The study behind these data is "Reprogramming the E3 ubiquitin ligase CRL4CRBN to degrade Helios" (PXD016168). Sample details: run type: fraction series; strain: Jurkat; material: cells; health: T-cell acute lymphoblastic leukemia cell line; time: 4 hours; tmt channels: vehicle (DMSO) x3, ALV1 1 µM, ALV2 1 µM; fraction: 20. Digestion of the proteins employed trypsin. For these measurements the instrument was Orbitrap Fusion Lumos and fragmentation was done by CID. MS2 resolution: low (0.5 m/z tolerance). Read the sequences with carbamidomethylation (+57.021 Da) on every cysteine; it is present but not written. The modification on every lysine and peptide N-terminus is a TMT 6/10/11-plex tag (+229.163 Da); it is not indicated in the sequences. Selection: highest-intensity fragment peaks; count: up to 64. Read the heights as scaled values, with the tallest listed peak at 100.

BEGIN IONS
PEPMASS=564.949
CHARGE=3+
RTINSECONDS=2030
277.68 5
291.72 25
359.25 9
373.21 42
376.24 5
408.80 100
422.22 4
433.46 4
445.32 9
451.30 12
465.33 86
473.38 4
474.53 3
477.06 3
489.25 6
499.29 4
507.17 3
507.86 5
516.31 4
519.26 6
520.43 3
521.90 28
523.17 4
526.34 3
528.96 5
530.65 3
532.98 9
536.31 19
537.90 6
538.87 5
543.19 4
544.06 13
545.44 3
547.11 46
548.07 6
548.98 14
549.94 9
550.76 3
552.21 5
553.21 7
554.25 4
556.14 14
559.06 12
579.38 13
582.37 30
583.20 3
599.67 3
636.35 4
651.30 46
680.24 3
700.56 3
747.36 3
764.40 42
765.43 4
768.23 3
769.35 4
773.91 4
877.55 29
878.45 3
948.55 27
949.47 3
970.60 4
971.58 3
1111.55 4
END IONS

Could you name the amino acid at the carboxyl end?
The residue is arginine (R).

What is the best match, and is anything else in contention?
SQHYALLDNSCR - 99%

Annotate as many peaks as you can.
422.22 -> y3 +SCR, 536.31 -> y4 +N, 651.30 -> y5 +D, 764.40 -> y6 +L, 877.55 -> y7 +L, 948.55 -> y8 +A, 1111.55 -> y9 +Y, 556.14 -> y9(2+), 445.32 -> b2 +SQ, 582.37 -> b3 +H, 291.72 -> b3(2+), 373.21 -> b4(2+) +Y, 408.80 -> b5(2+) +A, 465.33 -> b6(2+) +L, 521.90 -> b7(2+) +L, 579.38 -> b8(2+) +D, 636.35 -> b9(2+) +N, 519.26 -> y4-NH3, 747.36 -> y6-NH3, 559.06 -> precursor-H2O(3+), 583.20 -> b3 M+1, 765.43 -> y6 M+1, 878.45 -> y7 M+1, 949.47 -> y8 M+1

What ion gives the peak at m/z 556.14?
Ion y9(2+) is the peak at m/z 556.14: the last 9 residues (YALLDNSCR), charge 2+.